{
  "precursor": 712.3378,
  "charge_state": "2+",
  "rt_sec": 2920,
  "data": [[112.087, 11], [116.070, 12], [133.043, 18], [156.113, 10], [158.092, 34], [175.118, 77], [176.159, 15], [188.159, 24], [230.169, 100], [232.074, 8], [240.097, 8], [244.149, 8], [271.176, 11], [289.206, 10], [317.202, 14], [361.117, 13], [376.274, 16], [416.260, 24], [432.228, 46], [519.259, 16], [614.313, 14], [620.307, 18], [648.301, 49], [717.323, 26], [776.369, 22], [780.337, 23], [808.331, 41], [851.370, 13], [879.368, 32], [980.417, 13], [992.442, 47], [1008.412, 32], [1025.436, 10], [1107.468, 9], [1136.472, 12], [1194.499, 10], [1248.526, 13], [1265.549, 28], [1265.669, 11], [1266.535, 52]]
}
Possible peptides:
#1 (tmt)-SDSEC(cam)AEQLR (prob. 99%)
Formula: C53[13C]4H95N16[15N]O23S
Monoisotopic mass: 1422.6612 Da
Precursor error: -0.1 ppm
Backbone bonds with an ion: 9 of 9
Protein match: Phospholipid-transporting ATPase IF (ATP11B, Q9Y2G3)
Species: Homo sapiens
Observed mass: 1422.661 Da
Residues the ladder does not order: none
Assigned peaks: R-NH3 immonium = 112.087, C(cam) immonium = 133.043, y(1)-NH3 = 158.092, y(1) = 175.118, tag ion = 230.169, int C(cam)A = 232.074, y(2)-NH3 = 271.176, a(1) = 289.206, b(1) = 317.202, int EC(cam)A = 361.117, y(3) = 416.260, b(2) = 432.228, b(3) = 519.259, a(4) = 620.307, b(4) = 648.301, y(6) = 776.369, a(5) = 780.337, b(5) = 808.331, a(6) = 851.370, b(6) = 879.368, a(7) = 980.417, y(8) = 992.442, b(7) = 1008.412, y(9) = 1107.468, b(8) = 1136.472

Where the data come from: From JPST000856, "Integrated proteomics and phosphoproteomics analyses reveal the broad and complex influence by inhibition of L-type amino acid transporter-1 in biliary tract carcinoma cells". The sample was prepared from Homo sapiens. Sample details: strain: KKU-213; material: biliary tract cancer cells; extract: whole proteome. The proteins were cleaved with trypsin. Source instrument: Q Exactive.